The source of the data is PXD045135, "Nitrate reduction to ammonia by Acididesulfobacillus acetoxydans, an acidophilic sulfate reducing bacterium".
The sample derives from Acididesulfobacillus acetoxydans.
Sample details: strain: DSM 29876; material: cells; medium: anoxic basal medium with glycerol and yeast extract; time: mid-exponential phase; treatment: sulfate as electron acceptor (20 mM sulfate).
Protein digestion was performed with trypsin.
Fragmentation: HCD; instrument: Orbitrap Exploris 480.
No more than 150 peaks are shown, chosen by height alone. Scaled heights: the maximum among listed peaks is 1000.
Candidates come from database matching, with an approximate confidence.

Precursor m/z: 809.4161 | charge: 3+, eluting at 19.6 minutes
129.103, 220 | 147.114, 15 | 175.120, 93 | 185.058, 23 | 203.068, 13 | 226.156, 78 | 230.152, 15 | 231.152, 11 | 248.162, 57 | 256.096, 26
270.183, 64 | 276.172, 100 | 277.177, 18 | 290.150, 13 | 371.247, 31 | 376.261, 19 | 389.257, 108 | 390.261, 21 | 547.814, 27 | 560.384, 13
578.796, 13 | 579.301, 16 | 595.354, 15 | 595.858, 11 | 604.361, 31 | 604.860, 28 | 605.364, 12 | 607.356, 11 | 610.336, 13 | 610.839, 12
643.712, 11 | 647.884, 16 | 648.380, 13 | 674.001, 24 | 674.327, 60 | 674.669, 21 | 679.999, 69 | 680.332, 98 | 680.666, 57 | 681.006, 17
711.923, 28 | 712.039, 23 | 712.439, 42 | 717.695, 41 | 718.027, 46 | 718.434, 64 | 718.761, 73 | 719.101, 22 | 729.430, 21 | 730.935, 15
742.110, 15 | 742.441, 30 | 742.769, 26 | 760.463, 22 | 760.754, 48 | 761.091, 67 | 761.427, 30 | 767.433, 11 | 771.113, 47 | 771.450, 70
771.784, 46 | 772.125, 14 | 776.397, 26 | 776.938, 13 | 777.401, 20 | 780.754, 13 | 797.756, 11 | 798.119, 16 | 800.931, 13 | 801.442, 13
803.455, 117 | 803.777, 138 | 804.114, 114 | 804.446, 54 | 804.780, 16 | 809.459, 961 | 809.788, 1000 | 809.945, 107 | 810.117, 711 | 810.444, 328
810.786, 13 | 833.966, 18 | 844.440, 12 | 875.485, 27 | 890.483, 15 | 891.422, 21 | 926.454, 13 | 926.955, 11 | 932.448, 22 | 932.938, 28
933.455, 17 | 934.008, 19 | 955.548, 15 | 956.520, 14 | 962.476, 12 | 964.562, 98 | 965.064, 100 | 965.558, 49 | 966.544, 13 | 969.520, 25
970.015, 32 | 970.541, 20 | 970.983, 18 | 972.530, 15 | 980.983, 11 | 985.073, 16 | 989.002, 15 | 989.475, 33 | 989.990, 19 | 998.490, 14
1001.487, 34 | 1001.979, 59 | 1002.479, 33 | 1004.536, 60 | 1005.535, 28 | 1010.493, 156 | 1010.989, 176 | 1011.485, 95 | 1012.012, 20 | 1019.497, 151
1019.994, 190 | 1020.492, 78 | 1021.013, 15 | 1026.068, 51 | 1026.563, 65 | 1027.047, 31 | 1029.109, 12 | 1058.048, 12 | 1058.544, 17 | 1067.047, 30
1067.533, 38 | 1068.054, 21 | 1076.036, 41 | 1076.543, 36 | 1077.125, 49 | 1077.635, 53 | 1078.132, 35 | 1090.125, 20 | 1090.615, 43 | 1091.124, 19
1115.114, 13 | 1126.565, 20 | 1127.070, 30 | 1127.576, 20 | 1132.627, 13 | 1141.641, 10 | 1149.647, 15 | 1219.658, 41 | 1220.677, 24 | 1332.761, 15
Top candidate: FKLPAAVNHADDTLSRRDEDR
How sure: 90%
Next best: nothing close
Formula: C102H164N34O35
Share of listed intensity explained: 22%
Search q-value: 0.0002
Measured neutral mass: 2425.226 Da
Fragment matches: 175.120 y1, 290.150 y2, 1019.497 y18(2+), 679.999 y18(3+), 1076.036 y19(2+), 717.695 y19(3+), 276.172 b2, 389.257 b3, 1004.536 b18(2+), 1126.565 b20(2+), 891.422 y15-NH3(2+), 926.454 y16-H2O(2+), 1010.493 y18-H2O(2+), 1067.533 y19-NH3(2+), 371.247 b3-H2O, 277.177 b2+i, 390.261 b3+i, 680.332 y18(3+)+i, 680.666 y18(3+)+2i, 681.006 y18(3+)+3i, 718.027 y19(3+)+i, 926.955 y16-H2O(2+)+i, 1010.989 y18-H2O(2+)+i, 1011.485 y18-H2O(2+)+2i, 1019.994 y18(2+)+i, 1020.492 y18(2+)+2i, 1076.543 y19(2+)+i, 1127.070 b20(2+)+i, 1127.576 b20(2+)+2i